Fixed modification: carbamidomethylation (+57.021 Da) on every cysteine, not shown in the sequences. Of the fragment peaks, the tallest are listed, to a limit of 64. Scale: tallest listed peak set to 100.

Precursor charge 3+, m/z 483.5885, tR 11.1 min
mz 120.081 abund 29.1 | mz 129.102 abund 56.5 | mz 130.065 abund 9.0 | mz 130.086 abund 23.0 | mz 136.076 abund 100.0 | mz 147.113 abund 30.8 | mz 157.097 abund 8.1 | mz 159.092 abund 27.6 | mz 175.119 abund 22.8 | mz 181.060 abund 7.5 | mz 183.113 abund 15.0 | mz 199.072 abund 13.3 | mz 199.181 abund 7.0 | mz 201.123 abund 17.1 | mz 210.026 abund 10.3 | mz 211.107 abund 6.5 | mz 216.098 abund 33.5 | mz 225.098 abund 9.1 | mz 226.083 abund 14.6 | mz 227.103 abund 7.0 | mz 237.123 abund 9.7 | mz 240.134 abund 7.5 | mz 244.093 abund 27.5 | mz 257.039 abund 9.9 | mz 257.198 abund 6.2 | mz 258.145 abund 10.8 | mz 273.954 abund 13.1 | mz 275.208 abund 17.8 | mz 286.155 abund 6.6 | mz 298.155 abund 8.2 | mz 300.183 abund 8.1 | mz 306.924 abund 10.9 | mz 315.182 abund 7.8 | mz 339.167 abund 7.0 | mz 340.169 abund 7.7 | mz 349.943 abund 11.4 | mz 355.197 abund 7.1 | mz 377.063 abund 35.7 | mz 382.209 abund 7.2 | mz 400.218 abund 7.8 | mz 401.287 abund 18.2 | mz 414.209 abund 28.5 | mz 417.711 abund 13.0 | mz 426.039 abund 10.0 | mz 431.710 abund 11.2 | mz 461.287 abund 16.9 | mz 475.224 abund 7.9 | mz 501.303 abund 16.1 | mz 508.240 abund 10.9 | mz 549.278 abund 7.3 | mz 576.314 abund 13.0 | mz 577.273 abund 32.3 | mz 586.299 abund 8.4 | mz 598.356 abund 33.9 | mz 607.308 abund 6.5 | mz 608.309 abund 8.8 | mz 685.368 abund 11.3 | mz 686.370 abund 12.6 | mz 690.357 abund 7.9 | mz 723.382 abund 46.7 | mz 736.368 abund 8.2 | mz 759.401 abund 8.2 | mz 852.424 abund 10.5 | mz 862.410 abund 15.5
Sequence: RQEYLDQQLQK
Certainty: high, 90%
Monoisotopic mass: 1447.7419 Da
Share of listed intensity explained: 29%
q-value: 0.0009
From protein: Kinesin-like protein KIF13B (KIF13B, Q9NQT8)
Location: 1102-1112
Protein's organism: Homo sapiens
Order not fixed by the main ion series: R1-E3, D6-Q10
Assignments:
* 147.113 = y1
* 759.401 = y6
* 414.209 = b3
* 577.273 = b4
* 690.357 = b5
* 129.102 = y1-18
* 130.086 = y1-17
* 258.145 = y2-17
* 549.278 = a4
* 136.076 = Y immonium
Probable second peptide in the scan: NEFDWKK/2 at m/z 483.74, with b2 244.093, y2 275.208, y3 461.287, y4 576.314, y5 723.382, y6 852.424

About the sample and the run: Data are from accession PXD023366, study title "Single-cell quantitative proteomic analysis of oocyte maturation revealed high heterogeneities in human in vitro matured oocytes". Species of origin: Homo sapiens. Sample conditions: material: oocyte (single cell); time: metaphase II; treatment: in vivo maturation. Proteins were subjected to digestion with trypsin. Acquired on Q Exactive HF with HCD.